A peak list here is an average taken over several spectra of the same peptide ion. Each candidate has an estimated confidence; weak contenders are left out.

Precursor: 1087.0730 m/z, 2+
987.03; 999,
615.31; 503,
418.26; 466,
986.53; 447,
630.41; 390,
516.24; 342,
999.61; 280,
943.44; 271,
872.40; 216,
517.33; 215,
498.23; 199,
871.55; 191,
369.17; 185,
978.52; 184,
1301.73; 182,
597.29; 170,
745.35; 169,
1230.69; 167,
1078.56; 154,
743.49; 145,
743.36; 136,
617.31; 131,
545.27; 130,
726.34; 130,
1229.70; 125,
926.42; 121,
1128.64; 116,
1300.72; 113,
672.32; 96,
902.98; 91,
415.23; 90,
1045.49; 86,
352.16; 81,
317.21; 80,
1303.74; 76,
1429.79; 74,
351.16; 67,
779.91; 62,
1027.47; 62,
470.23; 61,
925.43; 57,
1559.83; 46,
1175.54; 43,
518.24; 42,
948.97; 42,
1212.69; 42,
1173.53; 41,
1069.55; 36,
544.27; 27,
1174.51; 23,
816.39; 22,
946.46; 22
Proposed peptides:
#1 EAPAFVEQ(deam)ATEQQILVTGIK (prob. 75%)
#2 EAPAFVEQATEQ(deam)QILVTGIK (prob. 20%)
The doubt is over which residue is modified.
Protein match: ATP synthase subunit beta, mitochondrial (ATPB, P19023)
Organism: Zea mays
Assignments for the leading candidate: y3 +GIK (317.21); y4 +T (418.26); y5 +V (517.33); y6 +L (630.41); y7 +I (743.49); y8 +Q (871.55); y9 +Q (999.61); y10 +E (1128.64); y11 +T (1229.70); y12 +A (1300.72); y13 +Q(deam) (1429.79); y14(2+) +E (779.91); y16(2+) +FV (902.98); y18(2+) +PA (987.03); b4 (369.17); b5 +F (516.24); b6 +V (615.31); b10 (1045.49); b11 +E (1174.51); y11-NH3 (1212.69); y18-NH3(2+) (978.52); b4-H2O (351.16); b5-H2O (498.23); b6-H2O (597.29); b7-H2O (726.34); b9-H2O (926.42); b10-H2O (1027.47); precursor-NH3(2+) (1078.56); internal PAFV (415.23); internal PAFVE (544.27); y11 M+1 (1230.69)

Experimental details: Source species: Zea mays. Peptide fragmentation: CID.